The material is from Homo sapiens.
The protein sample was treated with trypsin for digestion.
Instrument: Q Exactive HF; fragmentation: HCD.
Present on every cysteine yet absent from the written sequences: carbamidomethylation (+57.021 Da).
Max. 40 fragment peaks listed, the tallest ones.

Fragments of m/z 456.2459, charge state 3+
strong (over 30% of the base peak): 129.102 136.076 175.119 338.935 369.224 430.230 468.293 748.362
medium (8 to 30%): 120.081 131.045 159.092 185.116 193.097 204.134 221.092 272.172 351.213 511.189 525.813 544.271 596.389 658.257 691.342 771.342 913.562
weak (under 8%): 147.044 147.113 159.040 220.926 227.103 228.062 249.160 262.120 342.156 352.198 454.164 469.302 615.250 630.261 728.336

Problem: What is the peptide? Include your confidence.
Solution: [Carbamyl]-DSAHGFLKVPPR (probable)

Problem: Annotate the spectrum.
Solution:
369.22 → y3+
175.12 → y1+
468.29 → y4+
120.08 → imm F
272.17 → y2+
658.26 → b6+
185.12 → y3++
596.39 → y5+
771.34 → b7+
511.19 → b5+
913.56 → y8+
525.81 → y9++
131.05 → a1+
351.21 → y3-H2O+
159.04 → b1+
352.20 → y3-NH3+
630.26 → a6+
228.06 → b2-H2O+
342.16 → internal HGF
454.16 → b4+

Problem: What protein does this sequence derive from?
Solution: Serotransferrin (TF, P02787), residues 316 to 327.

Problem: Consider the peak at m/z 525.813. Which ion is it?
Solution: The ion y9++ gives the peak at m/z 525.813; it corresponds to the last 9 residues (HGFLKVPPR), charge 2+.